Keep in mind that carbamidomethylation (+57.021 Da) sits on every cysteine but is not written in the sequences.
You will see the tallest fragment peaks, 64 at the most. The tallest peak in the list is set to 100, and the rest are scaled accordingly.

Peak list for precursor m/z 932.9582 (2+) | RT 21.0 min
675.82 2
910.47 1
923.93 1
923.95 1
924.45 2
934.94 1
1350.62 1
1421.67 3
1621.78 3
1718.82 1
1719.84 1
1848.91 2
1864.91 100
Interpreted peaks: 910.47 -> y8, 1350.62 -> y12, 675.82 -> y12++, 1421.67 -> y13 +A, 1621.78 -> y15 +SL, 1718.82 -> b17, 923.95 -> parent-H2O++, 924.45 -> parent-NH3++, 1864.91 -> parent, 1719.84 -> b17 iso1
Top candidate: GSVSLATSDHYTNAKGEK, 0.90
Modifications: none | Formula: C78H125N23O30 | Calculated monoisotopic mass: 1863.8963 Da | Mass error: +3.0 ppm | Explained intensity: 96% | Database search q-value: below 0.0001 | Source protein: Single-stranded DNA-binding protein (ssb, A0A3M7TI54) | Residues: 29-46 | Taxon: Chryseobacterium nematophagum | Residues the ladder does not order: G1-V3, S4-L5, T7-H10, Y11-E17

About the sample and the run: The origin of the sample is Chryseobacterium nematophagum. For digestion, trypsin was used. Recorded on timsTOF HT.